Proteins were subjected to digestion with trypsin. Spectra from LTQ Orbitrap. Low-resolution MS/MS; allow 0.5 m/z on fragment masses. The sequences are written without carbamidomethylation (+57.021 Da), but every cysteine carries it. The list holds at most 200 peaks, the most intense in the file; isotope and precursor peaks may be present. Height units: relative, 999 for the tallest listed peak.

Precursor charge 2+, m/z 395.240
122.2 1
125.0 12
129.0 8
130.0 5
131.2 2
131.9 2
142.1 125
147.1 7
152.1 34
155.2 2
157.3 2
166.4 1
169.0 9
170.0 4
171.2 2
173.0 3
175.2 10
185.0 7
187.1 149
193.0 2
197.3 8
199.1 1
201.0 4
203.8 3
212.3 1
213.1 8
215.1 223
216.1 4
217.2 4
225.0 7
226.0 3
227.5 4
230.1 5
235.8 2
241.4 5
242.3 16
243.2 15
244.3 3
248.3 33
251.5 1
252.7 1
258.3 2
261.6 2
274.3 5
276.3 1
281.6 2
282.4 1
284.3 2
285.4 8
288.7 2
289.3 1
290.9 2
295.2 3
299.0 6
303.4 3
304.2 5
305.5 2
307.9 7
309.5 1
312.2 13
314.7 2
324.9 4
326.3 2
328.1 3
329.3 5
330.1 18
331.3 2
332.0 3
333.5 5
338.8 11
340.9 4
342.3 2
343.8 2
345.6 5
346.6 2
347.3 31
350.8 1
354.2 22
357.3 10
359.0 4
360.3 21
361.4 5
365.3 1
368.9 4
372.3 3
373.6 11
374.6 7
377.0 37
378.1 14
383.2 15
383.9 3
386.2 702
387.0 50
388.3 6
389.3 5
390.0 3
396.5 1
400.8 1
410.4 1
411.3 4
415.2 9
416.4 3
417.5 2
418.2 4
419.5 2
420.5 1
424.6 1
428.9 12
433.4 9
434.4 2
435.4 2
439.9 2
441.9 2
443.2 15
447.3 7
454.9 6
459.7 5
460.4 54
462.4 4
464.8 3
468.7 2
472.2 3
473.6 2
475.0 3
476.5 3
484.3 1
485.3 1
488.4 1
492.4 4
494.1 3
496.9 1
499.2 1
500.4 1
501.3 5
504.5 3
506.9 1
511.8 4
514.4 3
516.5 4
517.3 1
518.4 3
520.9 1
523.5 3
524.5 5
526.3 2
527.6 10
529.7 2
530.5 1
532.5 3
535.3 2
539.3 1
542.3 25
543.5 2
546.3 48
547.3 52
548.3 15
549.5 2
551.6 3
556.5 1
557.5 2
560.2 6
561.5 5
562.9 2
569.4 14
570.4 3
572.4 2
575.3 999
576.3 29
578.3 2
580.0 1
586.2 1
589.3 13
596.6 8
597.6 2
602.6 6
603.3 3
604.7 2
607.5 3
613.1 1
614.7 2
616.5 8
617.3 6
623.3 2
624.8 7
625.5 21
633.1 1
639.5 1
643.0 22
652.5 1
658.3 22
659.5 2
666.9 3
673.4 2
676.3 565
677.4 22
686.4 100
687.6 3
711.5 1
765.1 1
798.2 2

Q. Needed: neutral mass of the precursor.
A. 788.465 Da, where the mass equals 2 times (m/z − 1.00728).

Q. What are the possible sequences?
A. ITDLVTK
Match confidence: 99%

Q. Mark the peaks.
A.
575.3 → y5
386.2 → parent-H2O++
676.3 → y6
215.1 → b2
187.1 → a2
460.4 → y4
248.3 → y2
347.3 → y3
576.3 → y5 isotope
542.3 → b5
658.3 → y6-H2O
677.4 → y6 isotope
659.5 → y6-H2O isotope
543.5 → b5 isotope

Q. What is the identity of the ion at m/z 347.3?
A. The peak at m/z 347.3 is y3: the last 3 residues (VTK), charge 1+.

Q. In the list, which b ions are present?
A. b2 and b5.

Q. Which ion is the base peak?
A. Identity of m/z 575.3: y5 - the last 5 residues (DLVTK), charge 1+.

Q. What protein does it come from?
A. Structural maintenance of chromosomes protein (P0030G11.15, Q6Z6I4), residues 702 to 708; number of other genes with the same peptide: 4.